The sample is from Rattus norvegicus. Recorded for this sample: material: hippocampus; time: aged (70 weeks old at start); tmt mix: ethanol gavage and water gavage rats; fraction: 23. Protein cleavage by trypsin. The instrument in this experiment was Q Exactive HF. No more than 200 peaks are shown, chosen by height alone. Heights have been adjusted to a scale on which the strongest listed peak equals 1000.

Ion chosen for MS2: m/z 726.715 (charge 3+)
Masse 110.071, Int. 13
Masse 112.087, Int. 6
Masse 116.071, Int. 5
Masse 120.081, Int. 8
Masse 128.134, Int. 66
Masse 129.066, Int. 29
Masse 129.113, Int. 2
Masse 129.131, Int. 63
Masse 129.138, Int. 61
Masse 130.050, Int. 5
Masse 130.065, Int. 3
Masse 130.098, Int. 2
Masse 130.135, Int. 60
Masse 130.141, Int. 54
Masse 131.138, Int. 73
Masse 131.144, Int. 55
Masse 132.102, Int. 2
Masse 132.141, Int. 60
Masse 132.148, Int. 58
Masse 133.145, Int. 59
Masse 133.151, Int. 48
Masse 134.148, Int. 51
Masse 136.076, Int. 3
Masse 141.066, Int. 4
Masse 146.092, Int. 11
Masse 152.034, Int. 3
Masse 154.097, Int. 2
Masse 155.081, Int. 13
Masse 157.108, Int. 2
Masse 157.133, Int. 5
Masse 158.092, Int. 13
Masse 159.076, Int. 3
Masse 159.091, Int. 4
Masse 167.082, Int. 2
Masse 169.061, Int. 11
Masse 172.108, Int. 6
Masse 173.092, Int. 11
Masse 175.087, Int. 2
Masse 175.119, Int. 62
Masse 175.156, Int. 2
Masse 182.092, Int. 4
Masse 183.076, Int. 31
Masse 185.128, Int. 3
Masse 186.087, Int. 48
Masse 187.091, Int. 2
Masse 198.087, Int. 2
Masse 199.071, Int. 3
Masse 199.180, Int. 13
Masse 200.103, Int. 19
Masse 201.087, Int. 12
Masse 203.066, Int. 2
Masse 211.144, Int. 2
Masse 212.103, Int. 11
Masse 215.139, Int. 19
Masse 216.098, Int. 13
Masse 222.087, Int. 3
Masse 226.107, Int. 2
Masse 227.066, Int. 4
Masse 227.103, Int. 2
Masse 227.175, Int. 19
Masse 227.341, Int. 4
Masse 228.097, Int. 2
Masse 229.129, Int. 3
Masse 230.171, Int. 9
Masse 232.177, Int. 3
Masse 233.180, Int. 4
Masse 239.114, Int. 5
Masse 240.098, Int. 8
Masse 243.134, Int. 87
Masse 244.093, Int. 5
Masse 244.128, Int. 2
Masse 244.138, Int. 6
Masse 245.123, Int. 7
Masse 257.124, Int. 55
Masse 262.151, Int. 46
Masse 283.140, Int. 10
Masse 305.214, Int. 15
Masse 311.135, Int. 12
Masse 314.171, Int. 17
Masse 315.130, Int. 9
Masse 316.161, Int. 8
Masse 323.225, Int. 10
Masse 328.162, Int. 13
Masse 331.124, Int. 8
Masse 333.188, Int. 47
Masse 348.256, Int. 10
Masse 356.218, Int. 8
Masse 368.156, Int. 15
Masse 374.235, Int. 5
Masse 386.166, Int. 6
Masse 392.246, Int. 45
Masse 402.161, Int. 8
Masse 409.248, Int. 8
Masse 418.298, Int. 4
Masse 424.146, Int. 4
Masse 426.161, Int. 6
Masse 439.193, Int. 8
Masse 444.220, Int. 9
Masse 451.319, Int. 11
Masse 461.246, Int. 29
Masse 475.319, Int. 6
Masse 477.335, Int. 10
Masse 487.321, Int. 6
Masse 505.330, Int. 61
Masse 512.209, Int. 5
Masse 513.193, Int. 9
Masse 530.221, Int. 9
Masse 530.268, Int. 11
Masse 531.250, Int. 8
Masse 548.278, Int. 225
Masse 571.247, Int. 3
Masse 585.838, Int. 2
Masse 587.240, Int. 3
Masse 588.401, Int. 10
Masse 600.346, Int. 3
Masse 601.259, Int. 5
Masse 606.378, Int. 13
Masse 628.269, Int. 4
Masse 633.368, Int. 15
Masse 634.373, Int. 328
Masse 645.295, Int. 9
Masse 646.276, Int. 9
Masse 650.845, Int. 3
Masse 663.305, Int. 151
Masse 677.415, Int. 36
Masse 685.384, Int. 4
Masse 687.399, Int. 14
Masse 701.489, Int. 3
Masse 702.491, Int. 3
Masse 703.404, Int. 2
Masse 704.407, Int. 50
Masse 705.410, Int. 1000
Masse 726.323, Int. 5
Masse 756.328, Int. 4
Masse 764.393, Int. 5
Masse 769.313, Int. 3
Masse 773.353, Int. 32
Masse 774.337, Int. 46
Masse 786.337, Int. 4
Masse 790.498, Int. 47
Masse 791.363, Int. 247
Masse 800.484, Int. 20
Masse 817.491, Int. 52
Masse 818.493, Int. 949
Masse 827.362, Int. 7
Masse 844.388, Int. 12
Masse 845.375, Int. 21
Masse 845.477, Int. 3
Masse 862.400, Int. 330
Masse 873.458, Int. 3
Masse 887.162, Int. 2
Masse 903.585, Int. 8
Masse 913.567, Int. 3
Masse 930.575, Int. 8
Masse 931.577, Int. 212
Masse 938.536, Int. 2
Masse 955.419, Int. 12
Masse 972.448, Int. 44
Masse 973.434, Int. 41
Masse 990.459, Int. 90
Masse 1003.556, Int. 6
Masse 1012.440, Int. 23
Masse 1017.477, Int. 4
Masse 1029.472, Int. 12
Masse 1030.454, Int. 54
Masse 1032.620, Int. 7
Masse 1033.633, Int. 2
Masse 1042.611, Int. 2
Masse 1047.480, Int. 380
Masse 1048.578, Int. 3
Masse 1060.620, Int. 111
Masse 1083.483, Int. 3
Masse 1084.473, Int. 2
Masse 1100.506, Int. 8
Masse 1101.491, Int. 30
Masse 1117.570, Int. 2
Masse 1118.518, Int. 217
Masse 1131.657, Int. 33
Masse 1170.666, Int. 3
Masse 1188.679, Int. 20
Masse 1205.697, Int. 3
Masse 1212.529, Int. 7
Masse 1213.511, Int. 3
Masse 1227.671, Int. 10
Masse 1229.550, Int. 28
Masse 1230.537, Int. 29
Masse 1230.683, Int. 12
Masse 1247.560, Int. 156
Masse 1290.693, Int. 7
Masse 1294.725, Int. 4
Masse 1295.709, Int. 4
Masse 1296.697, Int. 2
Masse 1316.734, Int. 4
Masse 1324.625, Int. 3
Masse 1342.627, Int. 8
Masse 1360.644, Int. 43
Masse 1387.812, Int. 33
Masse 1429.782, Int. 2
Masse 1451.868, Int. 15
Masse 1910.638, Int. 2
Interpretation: (+304.21)-SIEALLEAGQAQDSQASR (confident, 99%)
Modified residues: a TMTpro tag on the N-terminus | Bond coverage: 17 of 17 | Species: Rattus norvegicus | Order taken from the database: none
Assignments:
mz,ion
175.12,y1
262.15,y2
333.19,y3
461.25,y4
548.28,y5
663.31,y6
791.36,y7
862.40,y8
990.46,y9
1047.48,y10
1118.52,y11
1247.56,y12
1360.64,y13
392.25,b1
505.33,b2
634.37,b3
705.41,b4
818.49,b5
931.58,b6
1060.62,b7
1131.66,b8
1188.68,b9
1316.73,b10
157.11,y1-H2O
158.09,y1-NH3
244.14,y2-H2O
245.12,y2-NH3
316.16,y3-NH3
444.22,y4-NH3
530.27,y5-H2O
531.25,y5-NH3
645.30,y6-H2O
646.28,y6-NH3
773.35,y7-H2O
774.34,y7-NH3
844.39,y8-H2O
845.38,y8-NH3
972.45,y9-H2O
973.43,y9-NH3
1029.47,y10-H2O
1030.45,y10-NH3
1100.51,y11-H2O
1101.49,y11-NH3
1229.55,y12-H2O
1230.54,y12-NH3
1342.63,y13-H2O
487.32,b2-H2O
687.40,b4-H2O
800.48,b5-H2O
913.57,b6-H2O
1042.61,b7-H2O
1170.67,b9-H2O
477.34,a2
606.38,a3
677.42,a4
790.50,a5
903.59,a6
1032.62,a7
129.07,internal-AG
141.07,internal-AS-H2O
157.13,internal-AL-CO
159.08,internal-AS
172.11,internal-QA-CO
173.09,internal-EA-CO
183.08,internal-EA-H2O
185.13,internal-AL
186.09,internal-GQ
198.09,internal-SQ-H2O
199.18,internal-LL-CO
200.10,internal-QA
201.09,internal-EA
203.07,internal-DS
215.14,internal-IE-CO
216.10,internal-SQ
227.18,internal-LL
243.13,internal-IE
244.09,internal-QD
257.12,internal-AGQ
314.17,internal-IEA
315.13,internal-AQD
328.16,internal-QAQ
331.12,internal-QDS
356.22,internal-LLE
386.17,internal-EAGQ
402.16,internal-AQDS
112.09,R-NH3 immonium
129.11,R immonium
305.21,intact tag
128.13,tag reporter
129.13,tag reporter
129.14,tag reporter
130.14,tag reporter
130.14,tag reporter
131.14,tag reporter
131.14,tag reporter
132.14,tag reporter
132.15,tag reporter
133.15,tag reporter
133.15,tag reporter
134.15,tag reporter
187.09,internal-GQ M+1